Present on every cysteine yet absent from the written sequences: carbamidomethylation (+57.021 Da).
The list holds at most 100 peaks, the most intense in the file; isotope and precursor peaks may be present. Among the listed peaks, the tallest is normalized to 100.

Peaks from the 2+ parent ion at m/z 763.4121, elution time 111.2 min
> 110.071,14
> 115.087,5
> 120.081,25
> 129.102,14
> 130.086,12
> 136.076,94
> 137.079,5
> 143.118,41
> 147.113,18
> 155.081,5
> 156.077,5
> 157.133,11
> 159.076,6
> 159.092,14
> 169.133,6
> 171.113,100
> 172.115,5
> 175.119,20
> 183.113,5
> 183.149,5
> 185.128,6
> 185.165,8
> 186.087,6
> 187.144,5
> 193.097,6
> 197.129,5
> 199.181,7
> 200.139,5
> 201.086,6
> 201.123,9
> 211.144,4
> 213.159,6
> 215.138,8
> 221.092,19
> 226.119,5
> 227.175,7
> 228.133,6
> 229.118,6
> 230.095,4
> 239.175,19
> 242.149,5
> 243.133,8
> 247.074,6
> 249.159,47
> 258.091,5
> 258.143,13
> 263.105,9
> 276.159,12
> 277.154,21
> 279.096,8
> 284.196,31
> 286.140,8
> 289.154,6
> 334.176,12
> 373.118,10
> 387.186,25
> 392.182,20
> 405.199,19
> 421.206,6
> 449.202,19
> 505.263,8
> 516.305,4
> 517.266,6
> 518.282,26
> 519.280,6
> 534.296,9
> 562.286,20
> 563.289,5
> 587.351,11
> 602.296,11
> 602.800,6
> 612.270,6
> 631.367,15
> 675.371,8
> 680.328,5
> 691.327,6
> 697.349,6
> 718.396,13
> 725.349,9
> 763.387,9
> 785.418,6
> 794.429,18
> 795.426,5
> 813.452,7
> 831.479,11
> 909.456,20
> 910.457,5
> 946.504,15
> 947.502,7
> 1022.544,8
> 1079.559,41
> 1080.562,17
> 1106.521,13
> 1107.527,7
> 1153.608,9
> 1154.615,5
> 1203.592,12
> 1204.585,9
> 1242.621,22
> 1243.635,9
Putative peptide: VALYGLDYLIEEK 0.99
Error: +1.4 ppm
Backbone bonds with an ion: 11 of 12
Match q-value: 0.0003
Stretches of unproven order: V1-A2
Assigned peaks:
129.102,y1-H2O+
130.086,y1-NH3+
136.076,immonium Y
137.079,immonium Y isotope
143.118,a2+
147.113,y1+
157.133,int(AL-CO)
171.113,b2+
172.115,b2+ isotope
185.128,int(AL)
193.097,int(YG-CO)
199.181,int(LI-CO)
201.123,int(LD-CO)
215.138,int(IE-CO)
221.092,int(YG)
227.175,int(LI)
229.118,int(LD)
243.133,int(IE)
249.159,int(LY-CO)
258.143,y2-H2O+
276.159,y2+
277.154,int(LY)
279.096,int(DY)
284.196,b3+
286.140,int(GLD)
334.176,int(LYG)
387.186,y3-H2O+
392.182,int(LDY)
405.199,y3+
449.202,int(YGLD)
505.263,int(LDYL)
518.282,y4+
519.280,int(YLIE)
631.367,y5+
794.429,y6+
795.426,y6+ isotope
909.456,y7+
910.457,y7+ isotope
1022.544,y8+
1079.559,y9+
1080.562,y9+ isotope
1242.621,y10+

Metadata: Digestion: trypsin. Spectra from Q Exactive HF.